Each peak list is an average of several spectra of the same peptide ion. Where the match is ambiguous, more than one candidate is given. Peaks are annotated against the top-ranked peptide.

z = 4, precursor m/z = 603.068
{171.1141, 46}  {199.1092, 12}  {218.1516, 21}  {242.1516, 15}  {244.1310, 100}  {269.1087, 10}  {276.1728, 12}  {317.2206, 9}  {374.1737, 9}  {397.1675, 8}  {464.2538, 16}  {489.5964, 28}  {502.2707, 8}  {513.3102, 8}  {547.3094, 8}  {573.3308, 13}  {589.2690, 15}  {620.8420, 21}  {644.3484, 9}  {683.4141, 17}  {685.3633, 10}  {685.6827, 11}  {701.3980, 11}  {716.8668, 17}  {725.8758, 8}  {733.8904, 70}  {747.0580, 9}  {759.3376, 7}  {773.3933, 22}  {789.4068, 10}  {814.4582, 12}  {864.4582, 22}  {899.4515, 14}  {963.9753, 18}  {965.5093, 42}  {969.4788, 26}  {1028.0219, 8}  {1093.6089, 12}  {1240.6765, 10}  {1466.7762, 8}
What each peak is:
218.1516  y2+ +AK
317.2206  y3+ +V
701.3980  y6+ +QQQ
864.4582  y7+ +Y
965.5093  y8+ +T
1093.6089  y9+ +K
547.3094  y9++
1240.6765  y10+ +F
620.8420  y10++
685.3633  y11++ +E
1466.7762  y12+ +P
733.8904  y12++
489.5964  y12+++
899.4515  y15++ +AME
963.9753  y16++ +E
1028.0219  y17++ +K
685.6827  y17+++
747.0580  y19+++ +AL
171.1141  b2+ +AV
242.1516  b3+ +A
683.4141  b7+
814.4582  b8+ +M
789.4068  y13-H2O++
276.1728  int FK
374.1737  int PEF
502.2707  int PEFK
Candidate: AVALKEAMEPEFKTYQQQVAK
Confidence: 99%
Molecular formula: C108H173N27O33S | Calculated mass: 2408.2410 Da | Bond coverage: 16 of 20 | Order not shown by the fragments: A1-V2, A20-K21

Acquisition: The material is from Escherichia coli. The fragments were produced by HCD.